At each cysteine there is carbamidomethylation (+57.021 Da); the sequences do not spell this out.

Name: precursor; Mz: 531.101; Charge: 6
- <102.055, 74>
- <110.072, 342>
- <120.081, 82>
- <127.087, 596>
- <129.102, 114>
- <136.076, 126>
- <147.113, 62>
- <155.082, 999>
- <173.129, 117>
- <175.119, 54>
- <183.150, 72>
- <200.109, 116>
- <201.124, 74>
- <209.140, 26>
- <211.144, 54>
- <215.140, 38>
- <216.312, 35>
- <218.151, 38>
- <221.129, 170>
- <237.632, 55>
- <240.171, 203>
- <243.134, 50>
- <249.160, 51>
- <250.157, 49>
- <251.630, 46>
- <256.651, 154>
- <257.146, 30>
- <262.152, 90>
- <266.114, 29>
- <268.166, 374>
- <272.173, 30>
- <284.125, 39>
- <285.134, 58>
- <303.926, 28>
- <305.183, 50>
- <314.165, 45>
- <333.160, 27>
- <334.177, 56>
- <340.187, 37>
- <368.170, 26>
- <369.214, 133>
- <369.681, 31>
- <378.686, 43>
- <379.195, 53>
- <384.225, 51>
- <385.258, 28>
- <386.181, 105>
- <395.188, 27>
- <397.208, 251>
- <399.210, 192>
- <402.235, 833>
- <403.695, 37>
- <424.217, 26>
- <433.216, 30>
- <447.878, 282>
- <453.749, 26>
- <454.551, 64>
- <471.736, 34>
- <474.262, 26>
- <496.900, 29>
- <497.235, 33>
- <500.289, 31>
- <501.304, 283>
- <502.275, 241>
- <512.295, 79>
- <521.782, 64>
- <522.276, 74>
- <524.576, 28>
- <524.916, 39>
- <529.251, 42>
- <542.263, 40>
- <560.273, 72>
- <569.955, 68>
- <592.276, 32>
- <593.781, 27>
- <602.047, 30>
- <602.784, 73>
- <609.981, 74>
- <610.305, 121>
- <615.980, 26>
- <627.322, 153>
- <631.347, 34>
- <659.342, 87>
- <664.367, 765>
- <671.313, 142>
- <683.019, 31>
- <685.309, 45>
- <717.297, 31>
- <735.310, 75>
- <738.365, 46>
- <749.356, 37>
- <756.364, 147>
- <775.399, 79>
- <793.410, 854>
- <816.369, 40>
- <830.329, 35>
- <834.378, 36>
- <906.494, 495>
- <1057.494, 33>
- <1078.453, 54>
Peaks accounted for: 102.055 is E immonium, 110.072 is H immonium, 120.081 is F immonium, 136.076 is Y immonium, 175.119 is y_1, 209.140 is a_2, 251.630 is b_5^2, 272.173 is y_2, 333.160 is b_6^2, 385.258 is y_3, 395.188 is y_9^3, 424.217 is b_8-18^2, 433.216 is b_8^2, 454.551 is b_12^3, 500.289 is y_4, 569.955 is y_14^3, 592.276 is y_9^2, 685.309 is y_11^2, 749.356 is y_12^2
Leading candidate: HVAGHYISPFHDIPLKADCKEEHDIPR (90%)
Modified residues: only the fixed ones
Formula: C142H213N41O41S
Monoisotopic mass: 3180.5563 Da
Intensity explained: 10%
Backbone bonds with an ion: 12 of 26
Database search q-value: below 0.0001
Source protein: Inorganic pyrophosphatase 2, mitochondrial (Ppa2, Q91VM9)
Residues: 49-75
Species: Mus musculus
Precursor neutral mass: 3180.562 Da
Probably co-isolated: GPLEYVPSAK, charge 2, m/z 530.79; its peaks: 147.113 is y_1, 155.082 is b_2, 218.151 is y_2, 268.166 is b_3, 305.183 is y_3, 397.208 is b_4, 402.235 is y_4, 501.304 is y_5, 560.273 is b_5, 659.342 is b_6, 664.367 is y_6, 793.410 is y_7, 906.494 is y_8

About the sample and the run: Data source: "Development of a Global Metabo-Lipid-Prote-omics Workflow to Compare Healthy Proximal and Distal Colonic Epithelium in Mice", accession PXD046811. Source species: Mus musculus. Sample details: genotype: wild type; health: healthy. Enzyme used for proteolysis: trypsin. Run on Q Exactive HF-X, fragmented with HCD.